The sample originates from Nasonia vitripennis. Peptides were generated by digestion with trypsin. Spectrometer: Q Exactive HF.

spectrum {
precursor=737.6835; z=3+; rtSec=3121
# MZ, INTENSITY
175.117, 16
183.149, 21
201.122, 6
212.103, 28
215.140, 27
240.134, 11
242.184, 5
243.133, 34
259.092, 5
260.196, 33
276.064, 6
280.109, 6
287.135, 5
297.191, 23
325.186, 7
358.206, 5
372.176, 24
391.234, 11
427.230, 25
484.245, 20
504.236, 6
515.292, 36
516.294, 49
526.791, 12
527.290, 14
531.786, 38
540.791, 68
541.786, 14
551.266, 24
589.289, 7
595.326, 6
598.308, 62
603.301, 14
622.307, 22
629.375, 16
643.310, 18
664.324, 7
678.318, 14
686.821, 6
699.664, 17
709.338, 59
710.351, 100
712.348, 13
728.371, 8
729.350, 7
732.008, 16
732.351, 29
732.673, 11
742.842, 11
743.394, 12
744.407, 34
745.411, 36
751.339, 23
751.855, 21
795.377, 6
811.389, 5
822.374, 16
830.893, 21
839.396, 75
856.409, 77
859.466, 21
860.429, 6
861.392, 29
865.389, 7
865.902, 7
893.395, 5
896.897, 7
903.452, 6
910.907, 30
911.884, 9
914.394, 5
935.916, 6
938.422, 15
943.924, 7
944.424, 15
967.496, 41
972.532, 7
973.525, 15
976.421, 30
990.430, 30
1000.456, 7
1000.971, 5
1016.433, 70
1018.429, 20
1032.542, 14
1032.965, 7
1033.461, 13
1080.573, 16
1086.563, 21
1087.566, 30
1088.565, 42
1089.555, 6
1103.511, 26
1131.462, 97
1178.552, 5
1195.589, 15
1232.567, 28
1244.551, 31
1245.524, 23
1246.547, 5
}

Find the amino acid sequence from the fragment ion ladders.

The 3+ precursor ion, m/z 737.6835, has neutral mass 2210.029 Da.

The y-ion series, read from the C-terminus, with a start of 19.018 (water plus a proton):
y2 260.196: +241.178 = a gap (could be K + L/I, in either order)
y3 391.234: +131.038 = M
y4 551.266: +160.032 = C(+57.02)
y5 622.307: +71.041 = A
y6 709.338: +87.031 = S
y7 856.409: +147.071 = F
y8 1016.433: +160.024 = C(+57.02)
y9 1131.462: +115.029 = D
y10 1244.551: +113.089 = L/I
Between the last y ion and the whole peptide (MH+): 966.48 = a gap (residues unknown)

Series: b; read from: N-terminus; start: a proton (1.007):
b(n) 212.103: +211.096 = a gap (could be N + P, in either order)
b(n) 325.186: +113.083 = L/I
b(n) 595.326: +270.140 = a gap (could be N + R, in either order)
b(n) 710.351: +115.025 = D
b(n) 839.396: +129.045 = E
b(n) 967.496: +128.100 = K
b(n) 1080.573: +113.077 = L/I
b(n) 1195.589: +115.016 = D

The steps fix [211.096]L[270.140]DEKLDC[+57.0215]FSAC[+57.0215]M[241.178], where a mass stands for residues that they leave open. I and L are not distinguished.

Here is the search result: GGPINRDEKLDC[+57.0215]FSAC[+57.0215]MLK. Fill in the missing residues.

211.096 Da is GGP, whose residues add up to 211.096.
270.140 Da is NR, whose residues add up to 270.144.
241.178 Da is LK, whose residues add up to 241.179.
Peptide mass: 2210.028 Da (calculated).

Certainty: 0.99
Explained peaks:
b3 212.103
y2-18 242.184
y2 260.196
DC[+57.0215] internal 276.064
a4 297.191
b4 325.186
y3 391.234
b9^2 484.245
b10-18^2 531.786
b10^2 540.791
y4 551.266
b6 595.326
b11^2 598.308
y5 622.307
b12^2 678.318
y11^2 686.821
y17^3 699.664
y6 709.338
b7 710.351
prec-17^3 732.008
b13-18^2 742.842
y12^2 751.339
b13^2 751.855
b14^2 795.377
b8-17 822.374
b15^2 830.893
b8 839.396
y7 856.409
b16^2 910.907
y15^2 943.924
y15^2 13C 944.424
b9 967.496
b17^2 976.421
y16^2 1000.456
y8 1016.433
b18^2 1032.965
b18^2 13C 1033.461
b10 1080.573
y9 1131.462
b11 1195.589
y10 1244.551
Likely interfering peptide: IEELEEEVEAER (2+, m/z 737.85): y1 175.117, b2 243.133, b3 372.176, y4 504.236, y6 732.351, y7 861.392, y8 990.430, y9 1103.511, y10 1232.567